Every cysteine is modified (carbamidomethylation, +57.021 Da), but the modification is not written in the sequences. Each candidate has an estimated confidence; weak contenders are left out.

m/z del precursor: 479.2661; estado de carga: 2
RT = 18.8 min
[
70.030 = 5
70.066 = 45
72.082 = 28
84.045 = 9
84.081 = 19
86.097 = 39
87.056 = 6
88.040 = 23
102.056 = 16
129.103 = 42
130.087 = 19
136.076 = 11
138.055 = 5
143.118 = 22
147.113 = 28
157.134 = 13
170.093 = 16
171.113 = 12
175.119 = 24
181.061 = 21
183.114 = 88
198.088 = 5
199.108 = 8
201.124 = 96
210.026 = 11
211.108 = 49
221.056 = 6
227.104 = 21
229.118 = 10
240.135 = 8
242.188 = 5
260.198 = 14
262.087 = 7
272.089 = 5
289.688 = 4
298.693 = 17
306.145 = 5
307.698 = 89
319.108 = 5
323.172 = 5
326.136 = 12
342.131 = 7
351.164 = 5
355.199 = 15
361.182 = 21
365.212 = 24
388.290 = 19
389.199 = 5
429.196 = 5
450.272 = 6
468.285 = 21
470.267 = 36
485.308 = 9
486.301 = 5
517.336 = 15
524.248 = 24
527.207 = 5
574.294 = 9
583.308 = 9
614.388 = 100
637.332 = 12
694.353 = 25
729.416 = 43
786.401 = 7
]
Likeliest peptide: EVDPEKLK, probability 0.99
Modified residues: none; Formula: C42H72N10O15; Error: -0.2 ppm; Matched intensity: 67%; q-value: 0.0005; Protein match: HMG box domain-containing protein (FUG_LOCUS257677, A0A4E9DUW8); Organism: Gibberella zeae; Neutral mass: 956.518 Da; Residues whose order the peaks leave open: E1-V2
Labelled peaks:
614.388  y5+
201.124  a2+
307.698  y5++
211.108  b2-H2O+
70.066  imm P
729.416  y6+
129.103  y1-H2O+
86.097  imm L/I
470.267  precursor-H2O++
72.082  imm V
147.113  y1+
365.212  y6++
88.040  imm D
227.104  internal PE
468.285  internal PEKL
130.087  y1-NH3+
84.081  imm K-NH3
388.290  y3+
298.693  y5-H2O++
102.056  a1+
517.336  y4+
355.199  internal PEK
260.198  y2+
326.136  b3-H2O+
229.118  b2+
84.045  imm E-H2O
199.108  internal PE-CO
342.131  internal DPE
242.188  y2-H2O+
Likely co-fragmented peptide: NM[Oxidation]GLYGER/2 at m/z 478.22, with y1+ 175.119, b2+ 262.087, b3+ 319.108, y3+ 361.182, y4+ 524.248, y5+ 637.332, y6+ 694.353

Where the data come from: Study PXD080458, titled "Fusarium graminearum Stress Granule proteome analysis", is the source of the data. Origin (species): Fusarium graminearum. Recorded for this sample: extract: stress granule-enriched fraction. Peptides were produced with trypsin as the protease. What were the spectra measured on? Q Exactive.